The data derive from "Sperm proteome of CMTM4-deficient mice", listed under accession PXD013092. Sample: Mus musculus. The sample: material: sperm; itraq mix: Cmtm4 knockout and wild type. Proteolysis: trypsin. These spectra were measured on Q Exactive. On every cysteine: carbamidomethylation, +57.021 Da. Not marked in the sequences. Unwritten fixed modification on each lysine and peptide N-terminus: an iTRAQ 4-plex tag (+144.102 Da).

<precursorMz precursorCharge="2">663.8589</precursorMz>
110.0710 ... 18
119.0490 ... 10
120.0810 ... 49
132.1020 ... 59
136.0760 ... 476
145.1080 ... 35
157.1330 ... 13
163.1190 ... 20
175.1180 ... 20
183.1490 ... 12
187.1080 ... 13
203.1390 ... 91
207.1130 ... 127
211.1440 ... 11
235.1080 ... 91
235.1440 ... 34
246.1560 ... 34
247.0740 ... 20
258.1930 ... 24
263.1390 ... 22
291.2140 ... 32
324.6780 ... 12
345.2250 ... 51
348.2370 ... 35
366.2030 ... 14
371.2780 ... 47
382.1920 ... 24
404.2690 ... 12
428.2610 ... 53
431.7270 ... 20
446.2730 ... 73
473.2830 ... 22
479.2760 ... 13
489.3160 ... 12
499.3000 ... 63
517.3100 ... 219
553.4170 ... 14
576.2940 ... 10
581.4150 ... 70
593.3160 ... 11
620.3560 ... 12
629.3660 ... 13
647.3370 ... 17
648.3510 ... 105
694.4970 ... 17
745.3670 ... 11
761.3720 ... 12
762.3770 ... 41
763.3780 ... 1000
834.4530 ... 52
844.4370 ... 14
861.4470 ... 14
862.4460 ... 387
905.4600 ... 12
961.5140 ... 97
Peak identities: 132.1020 [y1]; 203.1390 [y2]; 366.2030 [y3]; 246.1560 [b1]; 345.2250 [b2]; 446.2730 [b3]; 517.3100 [b4]; 648.3510 [b5]; 763.3780 [b6]; 862.4460 [b7]; 961.5140 [b8]; 428.2610 [b3-H2O]; 499.3000 [b4-H2O]; 745.3670 [b6-H2O]; 844.4370 [b7-H2O]; 489.3160 [a4]; 620.3560 [a5]; 834.4530 [a7]; 207.1130 [int. YA-CO]; 235.1080 [int. YA]; 235.1440 [int. VY-CO]; 247.0740 [int. MD]; 263.1390 [int. VY]; 136.0760 [imm(Y)]; 145.1080 [intact tag]
Best match: TVTAMDVVYAL (confidence 99%)
Mods: only the fixed ones; Elemental formula: C57[13C]3H99N12[15N]O18S; Explained intensity: 83%; Bond coverage: 10 of 10; Observed mass: 1325.703 Da; Termini: one end was not made by the enzyme; Order not shown by the fragments: none